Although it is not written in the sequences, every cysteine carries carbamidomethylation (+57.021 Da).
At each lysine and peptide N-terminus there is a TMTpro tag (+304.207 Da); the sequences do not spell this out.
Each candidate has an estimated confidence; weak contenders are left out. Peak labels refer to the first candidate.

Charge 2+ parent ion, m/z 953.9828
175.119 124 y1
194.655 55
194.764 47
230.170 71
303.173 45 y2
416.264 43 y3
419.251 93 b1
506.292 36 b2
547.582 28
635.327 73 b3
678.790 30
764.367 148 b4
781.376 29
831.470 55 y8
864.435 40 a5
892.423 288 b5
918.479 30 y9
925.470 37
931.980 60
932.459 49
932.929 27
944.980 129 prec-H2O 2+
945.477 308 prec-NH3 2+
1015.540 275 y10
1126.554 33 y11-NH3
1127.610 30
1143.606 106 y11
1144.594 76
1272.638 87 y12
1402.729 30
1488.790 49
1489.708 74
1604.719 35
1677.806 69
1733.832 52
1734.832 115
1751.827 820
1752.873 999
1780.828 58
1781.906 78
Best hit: NSEEQPSGGTTVLQR
Match probability: 99%
Error: -10.8 ppm | Backbone bonds with an ion: 10 of 14 | Protein match: Angiomotin (AMOT, Q4VCS5) | Location: 3-17 | Taxon: Homo sapiens | Observed mass: 1905.951 Da

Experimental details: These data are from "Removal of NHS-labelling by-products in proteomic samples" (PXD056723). Species in the dataset: Homo sapiens and Bos taurus. Sample conditions: strain: Expi293; material: cell line tryptic peptides; treatment: Tris quench. Proteolytic enzyme: trypsin. Data were collected with HCD fragmentation on Orbitrap Ascend.